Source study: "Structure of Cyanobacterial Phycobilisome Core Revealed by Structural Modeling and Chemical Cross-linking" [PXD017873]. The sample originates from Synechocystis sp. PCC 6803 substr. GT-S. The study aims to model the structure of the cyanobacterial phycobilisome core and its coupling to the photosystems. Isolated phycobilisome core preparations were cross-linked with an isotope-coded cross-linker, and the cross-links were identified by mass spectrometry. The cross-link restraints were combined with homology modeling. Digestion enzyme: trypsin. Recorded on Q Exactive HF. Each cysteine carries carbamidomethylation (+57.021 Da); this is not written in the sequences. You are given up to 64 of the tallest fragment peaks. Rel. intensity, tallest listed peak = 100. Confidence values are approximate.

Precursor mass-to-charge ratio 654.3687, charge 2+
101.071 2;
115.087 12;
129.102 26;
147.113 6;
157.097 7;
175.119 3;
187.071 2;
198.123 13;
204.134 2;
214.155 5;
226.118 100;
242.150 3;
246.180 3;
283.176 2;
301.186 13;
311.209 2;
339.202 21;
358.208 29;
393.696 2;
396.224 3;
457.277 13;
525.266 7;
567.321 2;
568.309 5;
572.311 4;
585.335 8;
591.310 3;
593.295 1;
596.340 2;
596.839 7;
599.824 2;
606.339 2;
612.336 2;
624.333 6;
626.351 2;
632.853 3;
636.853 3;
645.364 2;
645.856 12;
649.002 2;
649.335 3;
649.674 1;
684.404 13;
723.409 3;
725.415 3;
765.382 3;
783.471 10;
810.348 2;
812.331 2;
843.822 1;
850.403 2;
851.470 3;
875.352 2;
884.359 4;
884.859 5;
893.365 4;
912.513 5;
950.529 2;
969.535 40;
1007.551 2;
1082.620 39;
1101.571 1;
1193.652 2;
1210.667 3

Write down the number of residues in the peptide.
Length: 13 residues.

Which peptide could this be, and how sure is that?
{"PQIGEVVQVGPGK": "near certain"}

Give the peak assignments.
- 101.071: immonium Q
- 129.102: y(1)-H2O
- 147.113: y(1)
- 157.097: internal-VG
- 187.071: internal-GE
- 198.123: a(2)
- 204.134: y(2)
- 214.155: internal-QI-CO
- 226.118: b(2)
- 242.150: internal-QI
- 283.176: y(3)-H2O
- 301.186: y(3)
- 311.209: a(3)
- 339.202: b(3)
- 358.208: y(4)
- 396.224: b(4)
- 457.277: y(5)
- 525.266: b(5)
- 568.309: y(6)-NH3
- 585.335: y(6)
- 596.340: a(6)
- 596.839: y(12)-H2O++
- 624.333: b(6)
- 645.364: prec-H2O++
- 645.856: prec-NH3++
- 684.404: y(7)
- 723.409: b(7)
- 783.471: y(8)
- 912.513: y(9)
- 950.529: b(9)
- 969.535: y(10)
- 1007.551: b(10)
- 1082.620: y(11)
- 1193.652: y(12)-NH3
- 1210.667: y(12)

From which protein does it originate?
Co-chaperonin GroES (groES, Q05971), residues 43 to 55.

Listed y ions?
y1, y2, y3, y4, y5, y6, y7, y8, y9, y10, y11 and y12.

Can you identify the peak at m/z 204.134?
The peak at m/z 204.134 is assigned to y(2), which represents the last 2 residues (GK), charge 1+.

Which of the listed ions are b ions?
b2, b3, b4, b5, b6, b7, b9 and b10.